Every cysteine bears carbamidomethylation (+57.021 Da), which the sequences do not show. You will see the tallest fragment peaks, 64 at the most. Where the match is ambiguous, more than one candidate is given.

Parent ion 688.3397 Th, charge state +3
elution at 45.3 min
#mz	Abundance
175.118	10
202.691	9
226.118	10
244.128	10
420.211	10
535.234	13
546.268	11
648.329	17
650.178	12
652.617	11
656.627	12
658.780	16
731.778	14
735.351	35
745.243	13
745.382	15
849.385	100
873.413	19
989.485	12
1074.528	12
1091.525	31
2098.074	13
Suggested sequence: IDKWDGSAVK(+114.04)NSLDDSAK
Reliability: 90%
Also possible: none
PTMs: a diglycine remnant of ubiquitin on K10; Mass error: +0.3 ppm; Bond coverage: 7 of 17; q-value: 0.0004; Residues the ladder does not order: I1-A8, D15-K18
Peak assignments: y8 at 849.385; y7 at 735.351; y9 at 1091.525; b8 at 873.413; y6 at 648.329; y5 at 535.234; y9++ at 546.268; y4 at 420.211; int(DK) at 244.128

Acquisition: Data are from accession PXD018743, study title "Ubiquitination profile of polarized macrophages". Derived from Mus musculus. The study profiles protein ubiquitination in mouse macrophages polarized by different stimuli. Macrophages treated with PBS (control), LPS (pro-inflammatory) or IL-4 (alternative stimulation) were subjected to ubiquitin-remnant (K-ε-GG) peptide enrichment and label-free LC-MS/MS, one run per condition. Sample details: material: macrophages; treatment: vehicle (PBS); extract: K-ε-GG ubiquitin remnant peptide enrichment. Proteins were cut into peptides with trypsin. Spectra were recorded on Q Exactive using HCD fragmentation.